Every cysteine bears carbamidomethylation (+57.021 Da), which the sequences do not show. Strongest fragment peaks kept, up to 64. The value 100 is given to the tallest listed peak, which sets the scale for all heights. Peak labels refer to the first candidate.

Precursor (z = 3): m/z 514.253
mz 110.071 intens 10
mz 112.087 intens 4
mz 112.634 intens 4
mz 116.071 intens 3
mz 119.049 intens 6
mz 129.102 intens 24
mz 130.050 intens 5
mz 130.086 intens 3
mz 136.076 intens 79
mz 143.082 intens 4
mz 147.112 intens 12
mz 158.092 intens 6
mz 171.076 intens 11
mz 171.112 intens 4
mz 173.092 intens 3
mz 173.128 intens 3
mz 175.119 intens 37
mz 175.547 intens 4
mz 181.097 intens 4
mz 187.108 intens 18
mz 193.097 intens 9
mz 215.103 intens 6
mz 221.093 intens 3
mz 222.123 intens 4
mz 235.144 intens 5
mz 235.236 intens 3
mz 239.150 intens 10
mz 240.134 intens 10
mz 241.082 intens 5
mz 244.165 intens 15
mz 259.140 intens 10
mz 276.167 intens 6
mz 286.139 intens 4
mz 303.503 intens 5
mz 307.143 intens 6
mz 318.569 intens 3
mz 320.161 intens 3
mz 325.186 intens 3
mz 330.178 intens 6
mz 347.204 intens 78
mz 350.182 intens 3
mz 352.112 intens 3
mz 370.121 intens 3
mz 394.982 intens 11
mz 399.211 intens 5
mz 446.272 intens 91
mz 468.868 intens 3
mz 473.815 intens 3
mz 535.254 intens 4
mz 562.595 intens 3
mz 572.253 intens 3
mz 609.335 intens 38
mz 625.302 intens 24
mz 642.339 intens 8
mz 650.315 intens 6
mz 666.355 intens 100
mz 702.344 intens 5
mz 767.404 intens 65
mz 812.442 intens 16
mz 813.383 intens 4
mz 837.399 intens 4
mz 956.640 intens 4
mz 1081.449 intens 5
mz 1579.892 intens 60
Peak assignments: 175.12: y1 +R, 276.17: y2 +T, 347.20: y3 +A, 446.27: y4 +V, 609.34: y5 +Y, 666.36: y6 +G, 767.40: y7 +T, 158.09: y1-NH3, 259.14: y2-NH3, 330.18: y3-NH3, 239.15: b2-H2O, 240.13: b2-NH3, 171.11: int. VA, 173.09: int. AT, 193.10: int. GY-CO, 221.09: int. GY, 320.16: int. GYV, 112.09: imm. R-NH3, 136.08: imm. Y
Putative peptide: QKQEEMTGYVATR
Match confidence: very strong
Chemical formula: C64H105N19O23S | Calculated mass: 1539.7351 Da | Matched intensity: 62% | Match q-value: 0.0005 | Measured neutral mass: 1539.737 Da

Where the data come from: Species: Schistosoma mansoni. Cleaved with trypsin.